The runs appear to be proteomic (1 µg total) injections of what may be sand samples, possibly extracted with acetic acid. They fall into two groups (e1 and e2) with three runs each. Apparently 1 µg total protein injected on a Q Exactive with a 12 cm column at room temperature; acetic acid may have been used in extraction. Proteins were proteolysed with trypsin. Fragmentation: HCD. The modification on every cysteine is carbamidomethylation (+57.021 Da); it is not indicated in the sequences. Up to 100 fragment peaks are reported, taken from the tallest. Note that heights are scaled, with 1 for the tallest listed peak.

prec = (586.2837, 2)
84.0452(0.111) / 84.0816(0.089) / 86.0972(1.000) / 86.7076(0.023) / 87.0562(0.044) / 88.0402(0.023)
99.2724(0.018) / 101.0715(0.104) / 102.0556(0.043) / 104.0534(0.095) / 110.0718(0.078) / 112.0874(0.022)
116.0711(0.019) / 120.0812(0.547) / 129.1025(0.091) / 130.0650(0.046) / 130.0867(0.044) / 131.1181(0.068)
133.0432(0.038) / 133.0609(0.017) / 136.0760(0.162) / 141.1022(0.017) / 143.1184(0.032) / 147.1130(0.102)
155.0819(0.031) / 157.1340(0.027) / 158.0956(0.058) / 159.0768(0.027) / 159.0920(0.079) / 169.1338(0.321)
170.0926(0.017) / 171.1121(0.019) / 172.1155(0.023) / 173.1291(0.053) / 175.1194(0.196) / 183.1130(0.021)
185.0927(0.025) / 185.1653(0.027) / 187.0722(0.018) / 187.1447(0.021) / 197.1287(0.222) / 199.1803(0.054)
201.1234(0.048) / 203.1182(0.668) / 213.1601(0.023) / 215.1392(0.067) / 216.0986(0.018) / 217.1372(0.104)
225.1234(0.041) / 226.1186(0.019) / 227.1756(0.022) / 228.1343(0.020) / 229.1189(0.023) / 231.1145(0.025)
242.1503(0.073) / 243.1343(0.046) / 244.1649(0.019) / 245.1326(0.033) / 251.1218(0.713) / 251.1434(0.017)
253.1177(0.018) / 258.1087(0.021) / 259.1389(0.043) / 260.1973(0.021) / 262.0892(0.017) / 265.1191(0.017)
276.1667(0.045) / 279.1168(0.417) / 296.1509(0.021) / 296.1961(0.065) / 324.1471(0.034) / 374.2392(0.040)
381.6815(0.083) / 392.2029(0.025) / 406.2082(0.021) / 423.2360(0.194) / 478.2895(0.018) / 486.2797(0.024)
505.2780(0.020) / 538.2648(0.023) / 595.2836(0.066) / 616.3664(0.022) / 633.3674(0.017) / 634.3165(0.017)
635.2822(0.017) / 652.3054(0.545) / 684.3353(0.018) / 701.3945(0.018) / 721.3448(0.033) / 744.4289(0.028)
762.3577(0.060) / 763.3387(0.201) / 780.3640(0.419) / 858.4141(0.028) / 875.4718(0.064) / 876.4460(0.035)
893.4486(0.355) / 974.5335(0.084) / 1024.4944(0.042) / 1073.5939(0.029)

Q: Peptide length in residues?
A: Residue count: 10.

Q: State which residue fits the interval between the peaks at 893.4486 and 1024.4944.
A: The step is 131.0458; methionine (M) has residue mass 131.0405 and matches it.

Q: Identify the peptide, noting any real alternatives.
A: FMLM[+15.9949]GASKDR
P(correct): 0.95
Could also be: none

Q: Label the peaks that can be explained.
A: 175.1194 -> y1 | 505.2780 -> y4 | 780.3640 -> y7 | 893.4486 -> y8 | 1024.4944 -> y9 | 279.1168 -> b2 | 392.2029 -> b3 | 158.0956 -> y1-NH3 | 762.3577 -> y7-H2O | 763.3387 -> y7-NH3 | 381.6815 -> y7-H2O 2+ | 251.1218 -> a2 | 159.0768 -> int(AS) | 216.0986 -> int(GAS) | 217.1372 -> int(ML-CO) | 245.1326 -> int(ML) | 84.0816 -> immonium K-NH3 | 86.0972 -> immonium L/I | 88.0402 -> immonium D | 104.0534 -> immonium M | 112.0874 -> immonium R-NH3 | 120.0812 -> immonium F

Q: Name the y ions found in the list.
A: y1, y4, y7, y8 and y9.